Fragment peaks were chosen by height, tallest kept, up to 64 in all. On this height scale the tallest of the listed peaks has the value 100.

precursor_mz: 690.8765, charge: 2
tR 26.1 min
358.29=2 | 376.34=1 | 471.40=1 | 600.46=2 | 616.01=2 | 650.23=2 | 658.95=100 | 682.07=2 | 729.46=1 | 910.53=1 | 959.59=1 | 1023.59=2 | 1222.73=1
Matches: {"[TMT6plex]-QIEEM[Oxidation]EK[TMT6plex]": "very likely"}
Modified residues: a TMT 6/10/11-plex tag on the N-terminus, oxidation on M5 and a TMT 6/10/11-plex tag on K7
Precursor mass error: +0.9 ppm
Share of listed intensity explained: 7%
Bond coverage: 4 of 6
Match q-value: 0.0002
Protein: Mitotic checkpoint serine/threonine-protein kinase BUB1 beta (BUB1B, O60566)
Taxon: Homo sapiens
Measured neutral mass: 1379.738 Da
Order taken from the database: Q1-I2, M5-E6
Fragment annotation:
y1+: 376.34
b2+: 471.40
b3+: 600.46
parent-H2O++: 682.07
b4+: 729.46

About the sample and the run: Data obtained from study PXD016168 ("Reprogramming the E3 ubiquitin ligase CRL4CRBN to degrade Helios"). Sampled organism(s): Homo sapiens. The protease used was trypsin. Instrument and fragmentation method: Orbitrap Fusion Lumos, CID. Fragment masses are of low resolution, good to about 0.5 m/z.